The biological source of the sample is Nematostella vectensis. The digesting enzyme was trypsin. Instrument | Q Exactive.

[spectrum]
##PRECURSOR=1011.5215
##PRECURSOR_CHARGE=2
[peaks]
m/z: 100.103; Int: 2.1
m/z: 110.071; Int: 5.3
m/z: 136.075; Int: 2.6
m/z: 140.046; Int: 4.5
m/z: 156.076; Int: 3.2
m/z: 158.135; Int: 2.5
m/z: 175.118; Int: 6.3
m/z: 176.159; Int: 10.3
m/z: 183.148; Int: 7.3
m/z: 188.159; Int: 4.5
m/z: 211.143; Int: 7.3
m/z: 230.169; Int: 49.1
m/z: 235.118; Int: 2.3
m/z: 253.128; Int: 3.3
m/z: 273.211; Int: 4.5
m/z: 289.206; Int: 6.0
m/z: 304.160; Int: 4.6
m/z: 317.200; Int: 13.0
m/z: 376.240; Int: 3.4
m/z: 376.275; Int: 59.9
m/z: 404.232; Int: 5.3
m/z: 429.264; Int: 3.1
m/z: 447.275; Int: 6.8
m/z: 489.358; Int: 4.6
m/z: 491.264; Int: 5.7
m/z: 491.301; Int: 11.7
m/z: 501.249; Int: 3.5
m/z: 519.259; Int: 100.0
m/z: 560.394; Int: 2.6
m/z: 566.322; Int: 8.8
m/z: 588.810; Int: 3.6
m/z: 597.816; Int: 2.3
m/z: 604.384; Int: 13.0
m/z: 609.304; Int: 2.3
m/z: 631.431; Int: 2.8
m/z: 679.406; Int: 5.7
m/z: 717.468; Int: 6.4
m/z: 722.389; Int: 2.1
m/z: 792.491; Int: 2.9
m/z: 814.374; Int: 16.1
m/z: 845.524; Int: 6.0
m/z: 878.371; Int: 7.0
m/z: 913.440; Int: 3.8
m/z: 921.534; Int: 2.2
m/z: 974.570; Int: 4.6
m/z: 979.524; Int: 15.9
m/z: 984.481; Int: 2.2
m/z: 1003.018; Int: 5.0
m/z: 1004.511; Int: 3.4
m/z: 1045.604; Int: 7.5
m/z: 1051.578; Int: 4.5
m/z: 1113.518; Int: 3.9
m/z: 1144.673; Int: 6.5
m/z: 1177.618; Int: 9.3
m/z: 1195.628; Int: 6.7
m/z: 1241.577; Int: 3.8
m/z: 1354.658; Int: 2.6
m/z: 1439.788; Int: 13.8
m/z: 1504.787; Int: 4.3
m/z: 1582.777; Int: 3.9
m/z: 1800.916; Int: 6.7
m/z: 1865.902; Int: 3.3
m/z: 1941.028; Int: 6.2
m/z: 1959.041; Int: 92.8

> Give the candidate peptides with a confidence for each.
[+229.1629]-SSDPM[+15.9949]DVAEQILDK[+229.1629]
How sure: confident
Alternatives: n/a

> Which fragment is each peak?
- whole tag, 230.17
- a1, 289.21
- b1, 317.20
- a2, 376.24
- y1, 376.28
- b2, 404.23
- a3, 491.26
- y2, 491.30
- b3-H2O, 501.25
- b3, 519.26
- y3, 604.38
- y4, 717.47
- b6-CH4SO, 814.37
- y5, 845.52
- b6, 878.37
- b7-CH4SO, 913.44
- y6, 974.57
- prec-CH4SO(2+), 979.52
- b8-CH4SO, 984.48
- prec-NH3(2+), 1003.02
- y7, 1045.60
- b9-CH4SO, 1113.52
- y8, 1144.67
- b10-CH4SO, 1241.58
- b11-CH4SO, 1354.66
- y11-CH4SO, 1439.79
- b13-CH4SO, 1582.78